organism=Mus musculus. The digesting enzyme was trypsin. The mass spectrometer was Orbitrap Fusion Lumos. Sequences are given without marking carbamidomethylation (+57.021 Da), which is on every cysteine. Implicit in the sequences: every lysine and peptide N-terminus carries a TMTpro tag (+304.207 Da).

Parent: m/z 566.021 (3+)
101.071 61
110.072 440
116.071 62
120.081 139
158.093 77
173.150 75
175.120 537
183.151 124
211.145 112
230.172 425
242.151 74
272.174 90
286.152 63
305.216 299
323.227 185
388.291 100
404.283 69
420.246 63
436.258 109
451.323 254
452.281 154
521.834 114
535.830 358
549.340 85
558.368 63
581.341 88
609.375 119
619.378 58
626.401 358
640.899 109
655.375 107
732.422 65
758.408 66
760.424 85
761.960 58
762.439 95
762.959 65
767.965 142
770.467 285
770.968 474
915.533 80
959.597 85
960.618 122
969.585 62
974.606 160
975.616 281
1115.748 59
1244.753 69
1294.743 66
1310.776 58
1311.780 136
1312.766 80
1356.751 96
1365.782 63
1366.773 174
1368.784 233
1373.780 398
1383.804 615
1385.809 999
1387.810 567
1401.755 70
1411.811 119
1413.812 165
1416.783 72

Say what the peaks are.
  175.120 y1
  626.401 y5
  558.368 y7 2+
  452.281 b1
  535.830 b4 2+
  640.899 b6 2+
  158.093 y1-NH3
  286.152 y2-NH3
  609.375 y5-NH3
  101.071 immonium Q
  120.081 immonium F
  305.216 intact tag

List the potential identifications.
FEGKPLLQR
Conf.: 99%

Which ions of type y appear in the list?
y1, y5 and y7.

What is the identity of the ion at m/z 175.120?
The peak at m/z 175.120 is y1: the last residue (R), charge 1+.